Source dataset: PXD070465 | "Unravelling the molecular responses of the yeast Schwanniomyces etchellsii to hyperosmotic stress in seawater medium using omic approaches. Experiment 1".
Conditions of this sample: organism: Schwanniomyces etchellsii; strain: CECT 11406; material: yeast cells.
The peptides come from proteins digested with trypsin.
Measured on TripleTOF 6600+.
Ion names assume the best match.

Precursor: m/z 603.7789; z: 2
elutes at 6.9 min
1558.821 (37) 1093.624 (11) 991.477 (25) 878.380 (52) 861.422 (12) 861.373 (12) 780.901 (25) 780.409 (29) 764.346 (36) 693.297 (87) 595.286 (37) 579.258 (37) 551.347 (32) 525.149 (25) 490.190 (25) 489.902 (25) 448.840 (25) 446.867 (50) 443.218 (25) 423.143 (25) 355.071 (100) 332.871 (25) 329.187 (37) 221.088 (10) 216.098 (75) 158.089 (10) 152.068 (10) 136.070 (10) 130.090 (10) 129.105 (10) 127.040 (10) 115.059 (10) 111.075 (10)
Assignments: y5 = 579.258 | y6 = 693.297 | y7 = 764.346 | y8 = 878.380 | y9 = 991.477 | b2 = 216.098 | b3 = 329.187 | b4 = 443.218
Interpretation: SQINANGDTMR, probability 0.99
PTMs: none; Monoisotopic mass: 1205.5459 Da; Error: -2.2 ppm; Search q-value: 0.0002; Precursor neutral mass: 1205.543 Da; Order not shown by the fragments: S1-Q2, G7-R11